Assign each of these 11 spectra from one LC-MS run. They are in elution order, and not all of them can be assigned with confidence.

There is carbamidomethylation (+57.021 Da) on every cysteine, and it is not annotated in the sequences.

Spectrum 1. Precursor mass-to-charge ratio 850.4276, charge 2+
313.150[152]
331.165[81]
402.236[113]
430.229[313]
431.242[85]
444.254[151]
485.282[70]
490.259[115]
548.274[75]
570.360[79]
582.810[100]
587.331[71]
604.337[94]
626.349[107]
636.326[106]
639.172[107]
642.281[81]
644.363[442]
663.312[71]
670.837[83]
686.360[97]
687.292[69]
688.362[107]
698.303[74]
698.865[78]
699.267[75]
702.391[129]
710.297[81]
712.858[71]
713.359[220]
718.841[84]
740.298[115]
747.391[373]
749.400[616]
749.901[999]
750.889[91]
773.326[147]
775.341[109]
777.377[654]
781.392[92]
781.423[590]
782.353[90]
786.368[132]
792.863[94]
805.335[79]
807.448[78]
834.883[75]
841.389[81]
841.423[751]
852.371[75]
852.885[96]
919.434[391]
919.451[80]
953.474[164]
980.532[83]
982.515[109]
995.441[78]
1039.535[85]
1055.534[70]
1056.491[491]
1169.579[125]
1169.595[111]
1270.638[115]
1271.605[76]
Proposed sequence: no peptide assigned

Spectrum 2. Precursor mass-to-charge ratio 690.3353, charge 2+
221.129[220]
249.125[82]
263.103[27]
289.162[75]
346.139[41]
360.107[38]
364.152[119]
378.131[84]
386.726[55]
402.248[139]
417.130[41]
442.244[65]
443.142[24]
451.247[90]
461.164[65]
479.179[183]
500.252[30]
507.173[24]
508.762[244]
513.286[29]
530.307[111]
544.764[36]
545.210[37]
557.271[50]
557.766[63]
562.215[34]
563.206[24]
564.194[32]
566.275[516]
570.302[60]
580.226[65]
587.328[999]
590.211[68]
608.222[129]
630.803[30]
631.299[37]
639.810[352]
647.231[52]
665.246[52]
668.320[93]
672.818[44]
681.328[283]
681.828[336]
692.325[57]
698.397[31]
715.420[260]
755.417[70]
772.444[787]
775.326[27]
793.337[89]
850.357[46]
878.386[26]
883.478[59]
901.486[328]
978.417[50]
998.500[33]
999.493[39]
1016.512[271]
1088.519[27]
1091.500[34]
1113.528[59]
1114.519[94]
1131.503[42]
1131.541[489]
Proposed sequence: no peptide assigned

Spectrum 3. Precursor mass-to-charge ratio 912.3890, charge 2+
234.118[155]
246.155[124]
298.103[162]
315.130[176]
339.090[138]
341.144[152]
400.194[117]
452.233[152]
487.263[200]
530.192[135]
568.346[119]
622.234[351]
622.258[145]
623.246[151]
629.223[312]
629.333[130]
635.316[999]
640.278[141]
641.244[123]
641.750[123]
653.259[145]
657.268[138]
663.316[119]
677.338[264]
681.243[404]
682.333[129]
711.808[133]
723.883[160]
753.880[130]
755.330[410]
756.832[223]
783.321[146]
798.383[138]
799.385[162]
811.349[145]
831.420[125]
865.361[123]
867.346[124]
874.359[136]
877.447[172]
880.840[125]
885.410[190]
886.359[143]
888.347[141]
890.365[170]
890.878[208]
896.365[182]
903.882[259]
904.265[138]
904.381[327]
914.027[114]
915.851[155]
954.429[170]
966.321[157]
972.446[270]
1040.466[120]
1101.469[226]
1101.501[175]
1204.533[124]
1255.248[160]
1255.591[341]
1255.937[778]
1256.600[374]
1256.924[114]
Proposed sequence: ANEGIDTESSYPYEAR with a sodium ion in place of a proton (+21.982 Da) (unlocalised)
ID confidence: 0.90
Fragment matches: 246.16 (y2), 298.10 (b3-NH3), 315.13 (b3), 622.23 (b6), 635.32 (y5), 755.33 (y13^2), 798.38 (y6), 811.35 (y14-NH3^2), 885.41 (y7), 903.88 (precursor-NH3^2), 904.38 (precursor-NH3^2 13C), 954.43 (y8-H2O), 972.45 (y8), 1101.50 (y9)

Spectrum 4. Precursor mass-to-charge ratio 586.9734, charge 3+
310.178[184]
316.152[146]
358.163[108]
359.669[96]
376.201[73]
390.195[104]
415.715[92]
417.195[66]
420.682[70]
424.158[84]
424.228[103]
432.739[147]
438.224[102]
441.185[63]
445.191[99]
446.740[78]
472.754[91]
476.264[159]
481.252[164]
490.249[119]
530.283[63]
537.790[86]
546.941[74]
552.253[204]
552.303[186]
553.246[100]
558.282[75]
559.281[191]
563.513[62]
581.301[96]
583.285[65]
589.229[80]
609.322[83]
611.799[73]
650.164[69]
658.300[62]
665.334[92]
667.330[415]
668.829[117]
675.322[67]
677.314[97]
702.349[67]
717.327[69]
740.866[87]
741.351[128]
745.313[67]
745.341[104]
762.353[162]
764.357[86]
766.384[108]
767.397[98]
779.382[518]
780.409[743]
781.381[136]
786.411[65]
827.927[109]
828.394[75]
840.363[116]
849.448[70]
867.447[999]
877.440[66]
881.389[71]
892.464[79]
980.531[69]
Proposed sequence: no reliable match

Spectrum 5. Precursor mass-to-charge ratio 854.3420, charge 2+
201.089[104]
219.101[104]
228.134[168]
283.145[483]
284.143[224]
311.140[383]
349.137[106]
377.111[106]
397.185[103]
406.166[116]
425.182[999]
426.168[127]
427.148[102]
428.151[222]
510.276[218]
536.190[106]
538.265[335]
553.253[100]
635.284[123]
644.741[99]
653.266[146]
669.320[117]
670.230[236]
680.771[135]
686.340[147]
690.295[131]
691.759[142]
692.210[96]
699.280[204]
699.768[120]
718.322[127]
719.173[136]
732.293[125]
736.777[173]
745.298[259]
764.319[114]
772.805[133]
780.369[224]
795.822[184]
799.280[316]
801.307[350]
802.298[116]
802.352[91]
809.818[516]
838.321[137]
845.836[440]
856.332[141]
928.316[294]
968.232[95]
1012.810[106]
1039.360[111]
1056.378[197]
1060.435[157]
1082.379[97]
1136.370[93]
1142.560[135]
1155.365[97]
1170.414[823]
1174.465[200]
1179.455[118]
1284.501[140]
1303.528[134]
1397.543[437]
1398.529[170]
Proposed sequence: YFNINQEENEGEEA with a sodium ion in place of a proton (+21.982 Da) (unlocalised)
ID confidence: 0.90
Fragment matches: 201.09 (y2-H2O), 219.10 (y2), 228.13 (internal-NI), 283.15 (a2), 311.14 (b2), 397.19 (a3), 425.18 (b3), 538.27 (b4), 635.28 (b5-NH3), 670.23 (y6), 780.37 (b6), 799.28 (y7), 845.84 (precursor-NH3^2), 928.32 (y8), 1039.36 (y9-NH3), 1056.38 (y9), 1170.41 (y10), 1303.53 (b10), 1397.54 (y12)

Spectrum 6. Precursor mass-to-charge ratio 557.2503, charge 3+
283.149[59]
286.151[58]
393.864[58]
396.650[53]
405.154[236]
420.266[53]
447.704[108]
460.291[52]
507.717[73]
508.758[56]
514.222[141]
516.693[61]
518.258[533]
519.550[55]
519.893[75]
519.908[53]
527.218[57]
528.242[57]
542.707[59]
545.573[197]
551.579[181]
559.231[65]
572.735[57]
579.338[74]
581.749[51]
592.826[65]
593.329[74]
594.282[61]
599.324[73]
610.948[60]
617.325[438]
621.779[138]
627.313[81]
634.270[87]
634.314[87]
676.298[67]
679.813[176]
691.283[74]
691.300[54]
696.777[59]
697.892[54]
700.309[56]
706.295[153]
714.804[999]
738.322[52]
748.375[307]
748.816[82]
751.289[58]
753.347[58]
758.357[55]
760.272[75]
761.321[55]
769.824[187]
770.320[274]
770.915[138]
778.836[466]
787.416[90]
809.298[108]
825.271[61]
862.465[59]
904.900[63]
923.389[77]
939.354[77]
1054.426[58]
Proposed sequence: LQGEVEDLMVDVER with a calcium ion in place of two protons (+37.947 Da); the site is not settled
ID confidence: 0.90
Fragment matches: 286.15 (y2-H2O), 507.72 (y8^2), 518.26 (y4), 551.58 (precursor-NH3^3), 599.32 (y5-H2O), 617.33 (y5), 621.78 (y10^2), 706.30 (y12-NH3^2), 714.80 (y12^2), 748.38 (y6), 769.82 (y13-H2O^2), 770.32 (y13-NH3^2), 778.84 (y13^2), 809.30 (b7)

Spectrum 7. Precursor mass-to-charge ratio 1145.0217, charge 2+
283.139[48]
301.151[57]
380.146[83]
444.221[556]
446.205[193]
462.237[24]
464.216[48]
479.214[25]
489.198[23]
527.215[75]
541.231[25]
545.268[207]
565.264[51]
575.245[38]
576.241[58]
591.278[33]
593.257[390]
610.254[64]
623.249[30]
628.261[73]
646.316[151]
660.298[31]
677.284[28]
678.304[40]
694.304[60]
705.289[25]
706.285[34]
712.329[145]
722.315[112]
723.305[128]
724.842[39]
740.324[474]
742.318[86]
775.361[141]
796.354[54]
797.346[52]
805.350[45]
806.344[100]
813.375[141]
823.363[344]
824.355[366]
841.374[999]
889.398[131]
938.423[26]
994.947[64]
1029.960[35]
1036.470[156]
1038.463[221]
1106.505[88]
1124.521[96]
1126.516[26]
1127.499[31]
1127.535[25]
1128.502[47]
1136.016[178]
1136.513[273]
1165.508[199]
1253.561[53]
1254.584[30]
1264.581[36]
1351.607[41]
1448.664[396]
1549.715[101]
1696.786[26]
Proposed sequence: no peptide assigned

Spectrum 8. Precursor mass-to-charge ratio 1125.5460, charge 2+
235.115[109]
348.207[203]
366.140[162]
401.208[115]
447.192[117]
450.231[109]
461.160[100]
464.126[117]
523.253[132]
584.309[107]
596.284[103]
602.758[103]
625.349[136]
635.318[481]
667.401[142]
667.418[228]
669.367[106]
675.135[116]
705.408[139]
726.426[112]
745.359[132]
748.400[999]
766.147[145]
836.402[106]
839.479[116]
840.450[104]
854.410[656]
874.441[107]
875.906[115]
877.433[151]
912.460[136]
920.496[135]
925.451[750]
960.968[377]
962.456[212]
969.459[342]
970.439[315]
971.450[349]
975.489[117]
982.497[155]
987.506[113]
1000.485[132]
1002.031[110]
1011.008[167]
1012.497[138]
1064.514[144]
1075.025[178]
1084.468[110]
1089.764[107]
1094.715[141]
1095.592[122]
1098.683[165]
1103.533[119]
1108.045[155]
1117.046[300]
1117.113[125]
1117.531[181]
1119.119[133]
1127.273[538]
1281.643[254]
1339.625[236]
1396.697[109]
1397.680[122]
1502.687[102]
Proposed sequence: TEVAPHLYAIADN[+0.9840]AYSNMLR
ID confidence: 0.98
Fragment matches: 348.21 (internal-PHL), 401.21 (b4), 635.32 (b6), 748.40 (b7), 836.40 (y7-H2O), 854.41 (y7), 925.45 (y16^2), 960.97 (y17^2), 969.46 (y8), 982.50 (b9), 1075.03 (y19^2), 1084.47 (y9), 1095.59 (b10), 1117.05 (precursor-NH3^2), 1281.64 (b12), 1339.63 (y12), 1396.70 (b13), 1502.69 (y13)

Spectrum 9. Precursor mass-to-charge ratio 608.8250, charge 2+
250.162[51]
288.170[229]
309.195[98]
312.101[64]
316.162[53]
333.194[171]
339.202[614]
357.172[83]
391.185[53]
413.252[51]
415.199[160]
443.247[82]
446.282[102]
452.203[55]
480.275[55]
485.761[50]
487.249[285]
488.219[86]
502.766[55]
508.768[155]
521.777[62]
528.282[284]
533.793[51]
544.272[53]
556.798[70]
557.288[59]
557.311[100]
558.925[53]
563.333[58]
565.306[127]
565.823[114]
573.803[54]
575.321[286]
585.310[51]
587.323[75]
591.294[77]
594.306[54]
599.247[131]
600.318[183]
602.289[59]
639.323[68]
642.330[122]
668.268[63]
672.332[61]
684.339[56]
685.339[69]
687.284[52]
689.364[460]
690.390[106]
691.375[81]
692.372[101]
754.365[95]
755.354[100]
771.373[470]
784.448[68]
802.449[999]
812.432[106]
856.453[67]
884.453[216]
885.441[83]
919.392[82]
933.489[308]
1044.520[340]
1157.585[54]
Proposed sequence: SLT[-18.0106]MLNELWK
ID confidence: 0.85
Fragment matches: 333.19 (y2), 415.20 (b4), 446.28 (y3), 488.22 (internal-MLNE), 508.77 (y8^2), 528.28 (b5), 556.80 (y9-NH3^2), 557.31 (y4-H2O), 565.31 (y9^2), 575.32 (y4), 600.32 (precursor-NH3^2), 642.33 (b6), 672.33 (y5-NH3), 689.36 (y5), 771.37 (b7), 802.45 (y6), 884.45 (b8), 933.49 (y7)

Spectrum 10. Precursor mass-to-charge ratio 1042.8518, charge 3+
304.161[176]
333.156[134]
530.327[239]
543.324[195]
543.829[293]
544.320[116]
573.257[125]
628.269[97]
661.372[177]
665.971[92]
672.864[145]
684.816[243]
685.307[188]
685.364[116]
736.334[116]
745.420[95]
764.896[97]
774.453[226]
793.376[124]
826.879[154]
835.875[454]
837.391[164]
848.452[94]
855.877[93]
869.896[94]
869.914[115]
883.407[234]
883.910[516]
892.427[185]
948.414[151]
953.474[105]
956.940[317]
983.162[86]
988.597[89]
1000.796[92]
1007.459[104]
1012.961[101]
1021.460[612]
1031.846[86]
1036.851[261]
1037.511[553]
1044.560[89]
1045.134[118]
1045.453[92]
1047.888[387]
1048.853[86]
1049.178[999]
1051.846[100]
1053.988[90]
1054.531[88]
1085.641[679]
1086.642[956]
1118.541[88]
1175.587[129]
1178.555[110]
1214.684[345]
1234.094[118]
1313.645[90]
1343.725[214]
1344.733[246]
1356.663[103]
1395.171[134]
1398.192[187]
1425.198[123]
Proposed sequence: NAFPSLHEQTELTS[+27.9949]SLEEPTLLMLIER
ID confidence: 0.10
Lower-ranked matches: NAFPSLHEQTELTSS[+27.9949]LEEPTLLMLIER (0.10); NAFPSLHEQT[+27.9949]ELTSSLEEPTLLMLIER (0.10); NAFPSLHEQTELT[+27.9949]SSLEEPTLLMLIER (0.10)
Fragment matches (first sequence): 304.16 (y2), 333.16 (b3), 530.33 (y4), 543.32 (y9^2), 661.37 (y5), 774.45 (y6), 826.88 (b15-H2O^2), 835.88 (b15^2), 883.91 (b16-NH3^2), 892.43 (b16^2), 956.94 (b17^2), 988.60 (y8), 1007.46 (b9-NH3), 1012.96 (b18-NH3^2), 1021.46 (b18^2), 1036.85 (precursor-H2O^3), 1085.64 (y9), 1214.68 (y10), 1343.73 (y11), 1344.73 (y11 13C)

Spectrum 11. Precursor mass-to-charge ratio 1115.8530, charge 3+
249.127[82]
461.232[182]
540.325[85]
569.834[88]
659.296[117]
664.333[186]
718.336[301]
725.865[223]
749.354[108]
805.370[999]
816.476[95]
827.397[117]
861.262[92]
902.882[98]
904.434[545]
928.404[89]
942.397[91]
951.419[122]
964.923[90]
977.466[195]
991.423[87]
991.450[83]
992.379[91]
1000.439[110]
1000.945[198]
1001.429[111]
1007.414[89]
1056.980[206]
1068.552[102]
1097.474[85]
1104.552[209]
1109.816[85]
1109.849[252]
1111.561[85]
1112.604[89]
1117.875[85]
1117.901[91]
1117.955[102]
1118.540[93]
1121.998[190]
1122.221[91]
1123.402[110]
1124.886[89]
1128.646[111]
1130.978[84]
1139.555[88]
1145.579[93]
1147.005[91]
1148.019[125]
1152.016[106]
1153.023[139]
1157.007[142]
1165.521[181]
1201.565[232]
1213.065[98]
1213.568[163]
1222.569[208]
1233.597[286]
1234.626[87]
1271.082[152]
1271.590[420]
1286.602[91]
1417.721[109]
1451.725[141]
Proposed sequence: TLDTNNDGLVNWTDFEAAIESIVSQEDAQK with a sodium ion in place of a proton (+21.982 Da); the site is not settled
ID confidence: 0.40
Fragment matches: 461.23 (y4), 659.30 (b6), 718.34 (y6), 805.37 (y7), 904.43 (y8), 1104.55 (y10), 1109.85 (precursor-H2O^3), 1139.56 (b11-H2O), 1152.02 (y20^2), 1201.57 (y21^2), 1233.60 (y11), 1286.60 (y23^2), 1417.72 (y13)

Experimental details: The sample material stems from Adineta vaga. Sample details: material: whole animal soluble protein extract. Enzyme used for proteolysis: trypsin. Instrument for these spectra: timsTOF Pro.